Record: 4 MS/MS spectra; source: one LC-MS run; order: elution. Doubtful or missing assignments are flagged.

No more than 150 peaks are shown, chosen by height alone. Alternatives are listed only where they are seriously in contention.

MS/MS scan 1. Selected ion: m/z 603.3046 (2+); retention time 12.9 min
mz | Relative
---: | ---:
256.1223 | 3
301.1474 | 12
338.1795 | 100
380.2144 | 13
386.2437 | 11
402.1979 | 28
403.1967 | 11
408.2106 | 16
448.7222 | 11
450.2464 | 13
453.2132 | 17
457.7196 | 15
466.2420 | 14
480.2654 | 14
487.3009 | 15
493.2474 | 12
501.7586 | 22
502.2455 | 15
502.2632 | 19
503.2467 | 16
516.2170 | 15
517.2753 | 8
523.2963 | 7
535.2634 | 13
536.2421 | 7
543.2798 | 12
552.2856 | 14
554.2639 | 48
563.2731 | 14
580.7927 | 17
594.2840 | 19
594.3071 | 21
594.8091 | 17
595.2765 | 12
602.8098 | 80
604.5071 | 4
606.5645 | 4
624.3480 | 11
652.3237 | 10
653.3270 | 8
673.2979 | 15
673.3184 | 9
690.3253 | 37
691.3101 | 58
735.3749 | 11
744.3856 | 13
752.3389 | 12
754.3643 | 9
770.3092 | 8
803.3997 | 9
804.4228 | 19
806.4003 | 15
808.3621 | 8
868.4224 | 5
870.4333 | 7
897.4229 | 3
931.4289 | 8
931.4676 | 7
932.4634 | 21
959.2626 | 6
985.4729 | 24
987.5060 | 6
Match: TTAQIHTN(deam)YR 75%; alternatively TTAQIHTNYR with an M+1 precursor 15%
A deamidated peptide is hard to tell from a heavier isotope of the unmodified one.
Protein: Outer membrane protein beta-barrel domain-containing protein (BKM63_07515, A0A1J7CAI1); Protein's organism: Flavobacterium johnsoniae
Interpreted peaks for the leading candidate:
* 338.18 = y2
* 402.20 = b4
* 450.25 = AQIH internal
* 453.21 = y3
* 457.72 = y7-H2O(2+)
* 493.25 = y8-H2O(2+)
* 502.25 = y8(2+)
* 536.24 = y4-H2O
* 554.26 = y4
* 594.28 = parent-H2O(2+)
* 673.30 = y5-H2O
* 691.31 = y5
* 735.37 = b7-H2O
* 868.42 = b8
* 932.46 = y7
* 985.47 = y8-H2O

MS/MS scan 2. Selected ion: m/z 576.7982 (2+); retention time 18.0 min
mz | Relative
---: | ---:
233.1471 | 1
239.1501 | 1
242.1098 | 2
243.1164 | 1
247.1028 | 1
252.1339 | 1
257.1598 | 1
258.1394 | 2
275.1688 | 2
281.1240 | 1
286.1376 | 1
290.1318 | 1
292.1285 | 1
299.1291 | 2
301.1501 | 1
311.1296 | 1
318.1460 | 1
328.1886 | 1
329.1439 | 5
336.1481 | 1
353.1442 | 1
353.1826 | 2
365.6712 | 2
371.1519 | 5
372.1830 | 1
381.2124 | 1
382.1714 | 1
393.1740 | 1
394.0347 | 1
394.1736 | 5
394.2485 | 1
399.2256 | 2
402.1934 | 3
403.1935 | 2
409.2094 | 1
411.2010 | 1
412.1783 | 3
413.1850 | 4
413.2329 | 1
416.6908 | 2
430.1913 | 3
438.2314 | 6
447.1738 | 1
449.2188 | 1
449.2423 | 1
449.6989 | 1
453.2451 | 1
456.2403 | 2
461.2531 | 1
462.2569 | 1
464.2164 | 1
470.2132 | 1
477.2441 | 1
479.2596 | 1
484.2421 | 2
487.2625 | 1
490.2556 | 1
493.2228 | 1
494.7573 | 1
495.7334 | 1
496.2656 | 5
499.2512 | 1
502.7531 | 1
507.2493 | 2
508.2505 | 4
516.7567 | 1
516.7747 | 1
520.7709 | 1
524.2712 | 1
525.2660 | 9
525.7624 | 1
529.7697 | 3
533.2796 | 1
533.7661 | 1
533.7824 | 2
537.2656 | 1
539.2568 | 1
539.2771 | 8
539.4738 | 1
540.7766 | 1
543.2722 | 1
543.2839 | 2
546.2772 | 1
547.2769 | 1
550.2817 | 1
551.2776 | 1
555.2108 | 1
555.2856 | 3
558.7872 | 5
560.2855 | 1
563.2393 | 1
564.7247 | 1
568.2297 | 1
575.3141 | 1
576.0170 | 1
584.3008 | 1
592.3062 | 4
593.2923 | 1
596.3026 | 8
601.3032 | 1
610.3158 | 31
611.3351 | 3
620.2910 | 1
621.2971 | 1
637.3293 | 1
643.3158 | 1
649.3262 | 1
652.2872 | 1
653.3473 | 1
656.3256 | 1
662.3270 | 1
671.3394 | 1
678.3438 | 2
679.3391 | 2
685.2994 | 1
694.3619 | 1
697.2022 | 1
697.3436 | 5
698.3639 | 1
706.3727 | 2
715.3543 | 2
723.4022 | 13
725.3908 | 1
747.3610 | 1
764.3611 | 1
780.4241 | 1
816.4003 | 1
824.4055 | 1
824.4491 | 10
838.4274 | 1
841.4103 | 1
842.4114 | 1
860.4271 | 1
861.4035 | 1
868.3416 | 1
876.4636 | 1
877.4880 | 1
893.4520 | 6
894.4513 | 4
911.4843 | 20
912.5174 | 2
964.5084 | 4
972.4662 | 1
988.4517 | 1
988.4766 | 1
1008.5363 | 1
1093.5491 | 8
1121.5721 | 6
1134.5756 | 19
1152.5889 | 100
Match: ST(-h2o)ASTIATYQK 70%; alternatively S(-h2o)TASTIATYQK 10%
Same sequence; the site is what is uncertain.
Protein: TonB-dependent Receptor Plug Domain (SAMN05444388_10978, A0A1M5S0F2); Protein's organism: Flavobacterium johnsoniae
Interpreted peaks for the leading candidate:
* 242.11 = b3
* 257.16 = y2-H2O
* 258.14 = y2-NH3
* 275.17 = y2
* 301.15 = a4
* 311.13 = b4-H2O
* 329.14 = b4
* 393.17 = TYQ internal
* 402.19 = a5
* 403.19 = a5 M+1
* 412.18 = b5-H2O
* 430.19 = b5
* 438.23 = y3
* 456.24 = y8(2+)
* 524.27 = y10-H2O(2+)
* 525.27 = b6-H2O
* 533.28 = y10(2+)
* 539.28 = y4
* 543.28 = b6
* 592.31 = y5-H2O
* 593.29 = y5-NH3
* 596.30 = b7-H2O
* 610.32 = y5
* 697.34 = b8-H2O
* 706.37 = y6-NH3
* 715.35 = b8
* 723.40 = y6
* 824.45 = y7
* 860.43 = b9-H2O
* 893.45 = y8-H2O
* 894.45 = y8-H2O M+1
* 911.48 = y8
* 964.51 = y9-H2O
* 988.48 = b10-H2O
* 1152.59 = parent

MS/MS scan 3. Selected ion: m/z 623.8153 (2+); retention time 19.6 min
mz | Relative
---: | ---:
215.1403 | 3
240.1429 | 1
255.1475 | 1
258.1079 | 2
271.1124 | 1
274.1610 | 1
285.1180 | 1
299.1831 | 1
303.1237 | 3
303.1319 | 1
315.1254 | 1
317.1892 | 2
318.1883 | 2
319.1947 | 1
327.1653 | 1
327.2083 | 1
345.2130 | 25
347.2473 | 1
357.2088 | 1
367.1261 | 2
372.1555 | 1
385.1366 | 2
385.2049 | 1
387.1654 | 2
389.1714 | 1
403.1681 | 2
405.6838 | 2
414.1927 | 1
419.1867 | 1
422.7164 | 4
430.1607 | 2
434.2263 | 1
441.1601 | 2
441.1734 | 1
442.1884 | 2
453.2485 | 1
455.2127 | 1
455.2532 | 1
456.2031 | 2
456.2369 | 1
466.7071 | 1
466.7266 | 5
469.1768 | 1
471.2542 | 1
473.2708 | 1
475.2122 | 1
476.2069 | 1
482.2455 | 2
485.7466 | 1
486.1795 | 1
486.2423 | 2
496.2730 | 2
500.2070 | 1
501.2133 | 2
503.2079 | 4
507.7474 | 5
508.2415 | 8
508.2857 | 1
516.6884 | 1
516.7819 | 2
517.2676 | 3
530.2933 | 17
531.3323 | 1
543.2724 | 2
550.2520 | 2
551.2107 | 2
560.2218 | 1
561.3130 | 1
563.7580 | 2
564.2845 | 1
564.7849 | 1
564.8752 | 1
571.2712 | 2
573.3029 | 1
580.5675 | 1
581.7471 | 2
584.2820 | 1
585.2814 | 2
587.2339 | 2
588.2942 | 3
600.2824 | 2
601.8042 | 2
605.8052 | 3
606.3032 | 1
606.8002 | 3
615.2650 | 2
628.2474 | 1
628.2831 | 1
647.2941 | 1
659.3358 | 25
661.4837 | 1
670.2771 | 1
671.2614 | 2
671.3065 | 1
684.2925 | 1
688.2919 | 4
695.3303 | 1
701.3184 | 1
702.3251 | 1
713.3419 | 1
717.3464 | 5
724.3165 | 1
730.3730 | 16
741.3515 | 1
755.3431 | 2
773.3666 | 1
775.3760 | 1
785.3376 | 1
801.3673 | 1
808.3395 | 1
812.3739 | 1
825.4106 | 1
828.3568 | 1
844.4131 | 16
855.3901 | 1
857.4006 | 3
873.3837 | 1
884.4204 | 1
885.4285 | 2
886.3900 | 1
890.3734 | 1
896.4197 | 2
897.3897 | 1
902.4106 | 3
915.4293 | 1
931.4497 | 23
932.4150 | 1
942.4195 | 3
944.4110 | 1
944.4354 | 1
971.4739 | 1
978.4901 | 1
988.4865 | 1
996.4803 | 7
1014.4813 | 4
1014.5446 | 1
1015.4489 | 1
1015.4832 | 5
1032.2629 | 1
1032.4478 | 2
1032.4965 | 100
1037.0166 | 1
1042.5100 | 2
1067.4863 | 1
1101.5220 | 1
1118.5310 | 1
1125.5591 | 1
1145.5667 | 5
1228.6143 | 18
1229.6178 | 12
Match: TITSNAEGQPTK 99%
Modifications: none; Precursor error: -3.2 ppm; Protein: DUF1573 domain-containing protein (SAMN05444388_101189, A0A1M5FZN7); Protein's organism: Flavobacterium johnsoniae
Interpreted peaks:
* 215.14 = b2
* 258.11 = AEG internal
* 285.12 = TSN-H2O internal
* 303.13 = TSN internal
* 327.17 = QPT internal
* 327.21 = y3-H2O
* 345.21 = y3
* 385.20 = b4-H2O
* 414.19 = y8-NH3(2+)
* 422.72 = y8(2+)
* 455.25 = y4-H2O
* 456.24 = y4-NH3
* 473.27 = y4
* 507.75 = y10-H2O(2+)
* 508.24 = y10-NH3(2+)
* 517.27 = b5
* 530.29 = y5
* 564.28 = y11-H2O(2+)
* 564.78 = y11-H2O(2+) M+1
* 571.27 = b6-NH3
* 573.30 = y11(2+)
* 588.29 = b6
* 659.34 = y6
* 713.34 = y7-NH3
* 717.35 = b7
* 730.37 = y7
* 844.41 = y8
* 884.42 = b9-H2O
* 885.43 = b9-H2O M+1
* 902.41 = b9
* 931.45 = y9
* 1014.48 = y10-H2O
* 1015.48 = y10-NH3
* 1032.50 = y10
* 1145.57 = y11

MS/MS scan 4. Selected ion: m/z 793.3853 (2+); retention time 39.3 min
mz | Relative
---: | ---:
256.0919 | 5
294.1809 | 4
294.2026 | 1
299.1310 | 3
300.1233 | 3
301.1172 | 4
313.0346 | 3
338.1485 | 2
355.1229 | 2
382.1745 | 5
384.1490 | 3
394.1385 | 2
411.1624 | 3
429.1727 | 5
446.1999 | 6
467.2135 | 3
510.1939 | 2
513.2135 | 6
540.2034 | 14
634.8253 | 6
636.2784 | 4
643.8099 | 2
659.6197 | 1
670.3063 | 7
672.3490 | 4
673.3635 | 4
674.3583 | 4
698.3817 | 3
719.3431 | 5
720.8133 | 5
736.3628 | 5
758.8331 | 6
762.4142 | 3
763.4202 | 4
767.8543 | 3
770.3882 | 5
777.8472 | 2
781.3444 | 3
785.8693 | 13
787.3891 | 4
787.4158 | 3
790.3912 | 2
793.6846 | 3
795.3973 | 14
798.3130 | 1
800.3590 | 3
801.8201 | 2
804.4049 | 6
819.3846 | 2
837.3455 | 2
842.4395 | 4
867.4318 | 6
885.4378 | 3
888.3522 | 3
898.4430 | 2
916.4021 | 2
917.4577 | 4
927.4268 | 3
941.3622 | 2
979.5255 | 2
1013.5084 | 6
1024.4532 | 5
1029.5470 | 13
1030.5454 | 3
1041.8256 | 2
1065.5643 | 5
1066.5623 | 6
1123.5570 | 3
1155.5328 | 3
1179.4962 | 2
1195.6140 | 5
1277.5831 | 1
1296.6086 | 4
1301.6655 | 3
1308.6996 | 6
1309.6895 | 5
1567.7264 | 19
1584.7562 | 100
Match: NGQQ(deam)QIENEHIFK 40%; alternatively NGQ(deam)QQIENEHIFK 30%; alternatively N(deam)GQQQIENEHIFK 20%
Same sequence; the site is what is uncertain.
Protein: Chaperone protein ClpB (clpB, A0A1J7CHJ3); Protein's organism: Flavobacterium johnsoniae
Interpreted peaks for the leading candidate:
* 294.18 = y2
* 411.16 = b4-H2O
* 429.17 = b4
* 510.19 = ENEH internal
* 540.20 = b5-NH3
* 634.83 = y10-H2O(2+)
* 643.81 = y10(2+)
* 670.31 = b6
* 673.36 = y5
* 736.36 = y12(2+)
* 770.39 = y6-NH3
* 781.34 = b7-H2O
* 787.42 = y6
* 898.44 = y7-H2O
* 1024.45 = b9-H2O
* 1029.55 = y8
* 1030.55 = y8 M+1
* 1179.50 = b10

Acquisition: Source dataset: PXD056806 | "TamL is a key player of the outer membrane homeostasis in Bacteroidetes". Derived from Flavobacterium johnsoniae. The study asks what the TamA-like lipoprotein TamL does in the Bacteroidota Flavobacterium johnsoniae, using an IPTG-controlled TamL depletion strain. Cells were grown with IPTG (TamL expressed) or without it (TamL depleted), and outer membrane fractions and outer membrane vesicles were compared by label-free proteomics, with lipidomics and pull-downs as further analyses. Sample conditions: medium: CYE medium. Protease for the digest: trypsin. Note that the instrument was timsTOF Pro.